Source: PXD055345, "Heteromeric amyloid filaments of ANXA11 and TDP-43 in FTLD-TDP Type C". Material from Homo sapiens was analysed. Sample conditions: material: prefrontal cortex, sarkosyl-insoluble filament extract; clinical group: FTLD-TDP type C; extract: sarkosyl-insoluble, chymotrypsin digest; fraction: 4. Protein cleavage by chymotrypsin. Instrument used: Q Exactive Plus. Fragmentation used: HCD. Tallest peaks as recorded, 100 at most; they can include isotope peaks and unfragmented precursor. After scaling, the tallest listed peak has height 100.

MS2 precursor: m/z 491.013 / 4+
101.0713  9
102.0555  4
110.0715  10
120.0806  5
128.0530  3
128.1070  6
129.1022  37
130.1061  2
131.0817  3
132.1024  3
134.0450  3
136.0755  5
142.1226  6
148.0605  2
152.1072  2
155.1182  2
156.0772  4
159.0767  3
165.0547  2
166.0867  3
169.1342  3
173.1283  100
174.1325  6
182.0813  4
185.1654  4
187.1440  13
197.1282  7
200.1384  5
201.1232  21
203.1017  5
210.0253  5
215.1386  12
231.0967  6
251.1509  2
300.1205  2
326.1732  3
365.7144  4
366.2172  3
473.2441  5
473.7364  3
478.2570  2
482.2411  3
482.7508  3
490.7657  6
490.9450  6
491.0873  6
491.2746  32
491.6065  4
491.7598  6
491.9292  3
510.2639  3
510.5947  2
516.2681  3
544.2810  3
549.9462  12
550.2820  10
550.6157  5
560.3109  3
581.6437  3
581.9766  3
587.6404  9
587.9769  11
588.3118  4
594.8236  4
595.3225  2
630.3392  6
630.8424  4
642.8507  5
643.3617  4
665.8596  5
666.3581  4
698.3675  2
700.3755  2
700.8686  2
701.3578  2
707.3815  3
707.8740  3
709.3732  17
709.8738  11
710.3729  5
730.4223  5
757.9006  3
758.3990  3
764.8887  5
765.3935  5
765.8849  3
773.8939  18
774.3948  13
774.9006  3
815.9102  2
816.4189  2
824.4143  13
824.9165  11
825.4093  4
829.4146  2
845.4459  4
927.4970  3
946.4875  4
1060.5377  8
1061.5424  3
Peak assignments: [(134.05, "y1 +D"), (560.31, "y5"), (730.42, "y7 +AV"), (365.71, "y7++"), (845.45, "y8 +D"), (946.49, "y9 +T"), (1060.54, "y10 +N"), (594.82, "y11++ +K"), (630.34, "y12++ +A"), (665.86, "y13++ +A"), (709.37, "y14++ +S"), (473.24, "y14+++"), (773.89, "y15++ +E"), (516.27, "y15+++"), (824.41, "y16++ +T"), (549.95, "y16+++"), (587.64, "y17+++ +L"), (201.12, "b2 +TV"), (701.36, "b14++"), (700.38, "y14-H2O++"), (700.87, "y14-NH3++"), (764.89, "y15-H2O++"), (765.39, "y15-NH3++"), (815.91, "y16-NH3++"), (173.13, "a2"), (131.08, "internal SA-CO"), (159.08, "internal SA"), (187.14, "internal LT-CO"), (197.13, "internal LT-H2O"), (200.14, "internal AK"), (203.10, "internal TE-CO"), (215.14, "internal LT"), (231.10, "internal TE"), (102.06, "E immonium"), (174.13, "a2 13C"), (366.22, "y7++ 13C"), (550.28, "y16+++ 13C"), (550.62, "y16+++ 13C2"), (587.98, "y17+++ 13C"), (588.31, "y17+++ 13C2"), (595.32, "y11++ 13C"), (630.84, "y12++ 13C"), (666.36, "y13++ 13C"), (709.87, "y14++ 13C"), (710.37, "y14++ 13C2"), (774.39, "y15++ 13C"), (774.90, "y15++ 13C2"), (816.42, "y16-NH3++ 13C"), (824.92, "y16++ 13C"), (1061.54, "y10 13C")]
Call: TVLTESAAKNTDAVRAAKD
How sure: 99%
PTMs: none
Calculated mass: 1960.0225 Da
Share of listed intensity explained: 63%
Bonds covered: 13 of 18
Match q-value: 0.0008
Source protein: Neurofilament light polypeptide (NEFL, P07196)
Residues: 285-303
Neutral mass: 1960.023 Da